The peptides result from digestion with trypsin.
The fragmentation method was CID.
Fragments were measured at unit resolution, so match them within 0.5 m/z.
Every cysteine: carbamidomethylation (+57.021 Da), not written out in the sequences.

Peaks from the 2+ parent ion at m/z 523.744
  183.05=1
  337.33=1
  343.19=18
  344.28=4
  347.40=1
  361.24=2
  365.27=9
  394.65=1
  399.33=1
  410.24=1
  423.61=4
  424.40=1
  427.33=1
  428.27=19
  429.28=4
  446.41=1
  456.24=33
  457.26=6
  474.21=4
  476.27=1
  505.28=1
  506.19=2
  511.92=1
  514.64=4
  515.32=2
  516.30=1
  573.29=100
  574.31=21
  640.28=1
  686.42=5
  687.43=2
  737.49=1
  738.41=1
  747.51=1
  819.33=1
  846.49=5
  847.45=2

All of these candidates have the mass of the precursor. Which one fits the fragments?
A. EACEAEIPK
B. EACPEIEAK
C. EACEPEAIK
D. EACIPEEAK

The answer is D, EACIPEEAK.

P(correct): 0.99
Peak labels: 573.29 -> y5, 456.24 -> b4-H2O, 574.31 -> y5 13C, 343.19 -> b3-H2O, 686.42 -> y6, 846.49 -> y7, 474.21 -> b4, 514.64 -> p-H2O²⁺, 423.61 -> y7²⁺, 361.24 -> b3, 687.43 -> y6 13C, 847.45 -> y7 13C